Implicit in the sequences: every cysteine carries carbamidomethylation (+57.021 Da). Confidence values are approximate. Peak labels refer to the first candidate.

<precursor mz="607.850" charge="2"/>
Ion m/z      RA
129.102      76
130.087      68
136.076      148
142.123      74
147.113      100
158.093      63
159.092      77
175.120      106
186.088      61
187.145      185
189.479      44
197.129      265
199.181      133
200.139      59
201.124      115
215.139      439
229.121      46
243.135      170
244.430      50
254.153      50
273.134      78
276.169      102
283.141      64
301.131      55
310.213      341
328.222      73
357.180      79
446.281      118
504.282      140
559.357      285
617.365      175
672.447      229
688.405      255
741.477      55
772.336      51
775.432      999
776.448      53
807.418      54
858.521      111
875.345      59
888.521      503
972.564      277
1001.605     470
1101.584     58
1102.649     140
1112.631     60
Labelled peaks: {"y1+ +R": 175.120, "y5+": 559.357, "y6+ +I": 672.447, "y7+ +W": 858.521, "y8+ +N": 972.564, "b2+ +LE": 243.135, "b3+ +N": 357.180, "y1-NH3+": 158.093, "a2+": 215.139, "W immonium": 159.092}
Ranking:
1) LENWIISALR	confident, 99%
Theoretical neutral mass: 1213.6819 Da; Explained intensity: 25%; Bond coverage: 5 of 9; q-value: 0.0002; Observed mass: 1213.685 Da; Stretches of unproven order: L1-E2, I6-L9

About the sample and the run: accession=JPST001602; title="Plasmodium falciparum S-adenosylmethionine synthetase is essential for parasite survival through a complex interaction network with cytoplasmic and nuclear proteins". Sample conditions: organism: Plasmodium falciparum; strain: NF54; extract: streptavidin pull-down of biotinylated proteins; method: nanoLC-MS/MS Orbitrap Exploris 480 DDA positive mode. The proteins underwent trypsin digestion. Frag. method: HCD.